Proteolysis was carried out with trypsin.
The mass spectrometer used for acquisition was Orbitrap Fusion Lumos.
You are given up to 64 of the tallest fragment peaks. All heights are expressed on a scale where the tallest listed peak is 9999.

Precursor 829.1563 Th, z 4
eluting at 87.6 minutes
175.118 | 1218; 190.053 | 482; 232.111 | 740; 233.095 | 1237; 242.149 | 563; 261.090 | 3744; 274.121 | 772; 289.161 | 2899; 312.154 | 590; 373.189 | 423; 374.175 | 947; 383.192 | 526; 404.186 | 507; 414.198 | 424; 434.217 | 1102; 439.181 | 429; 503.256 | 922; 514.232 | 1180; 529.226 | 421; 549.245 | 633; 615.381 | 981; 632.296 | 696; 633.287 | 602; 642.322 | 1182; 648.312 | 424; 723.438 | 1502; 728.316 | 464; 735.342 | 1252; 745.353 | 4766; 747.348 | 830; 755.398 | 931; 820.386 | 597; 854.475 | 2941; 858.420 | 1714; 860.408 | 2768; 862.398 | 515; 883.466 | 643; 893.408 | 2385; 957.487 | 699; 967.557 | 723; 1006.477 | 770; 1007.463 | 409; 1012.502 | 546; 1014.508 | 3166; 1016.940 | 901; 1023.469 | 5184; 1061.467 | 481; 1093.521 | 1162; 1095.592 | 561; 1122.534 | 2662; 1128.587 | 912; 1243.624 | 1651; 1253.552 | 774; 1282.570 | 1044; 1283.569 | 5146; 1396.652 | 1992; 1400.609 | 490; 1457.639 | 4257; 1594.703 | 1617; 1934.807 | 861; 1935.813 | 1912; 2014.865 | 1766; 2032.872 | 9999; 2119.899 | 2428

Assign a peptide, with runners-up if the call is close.
IVKPDVAMIQVSPPDEHGFC(cam)SLGTSVDC(cam)VR (firm)

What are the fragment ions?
{"175.118": "y1", "312.154": "internal-PDV", "373.189": "internal-MIQ", "383.192": "internal-PDVA", "434.217": "y3", "439.181": "internal-PPDE", "514.232": "internal-PDVAM", "549.245": "y4", "648.312": "y5", "723.438": "b7", "735.342": "y6", "854.475": "b8", "893.408": "y8", "957.487": "b18++", "967.557": "b9", "1016.940": "y18++", "1093.521": "y10", "1253.552": "y11", "1400.609": "y12", "1457.639": "y13", "1594.703": "y14", "1935.813": "y17", "2014.865": "y18-H2O", "2032.872": "y18", "2119.899": "y19"}
Likely co-fragmented peptide: MEIC(cam)VYDLEVDNR [z=2] - b2 261.090, y2 289.161, y3 404.186, y4 503.256, y5 632.296, y7 860.408, y8 1023.469, y9 1122.534, y10 1282.570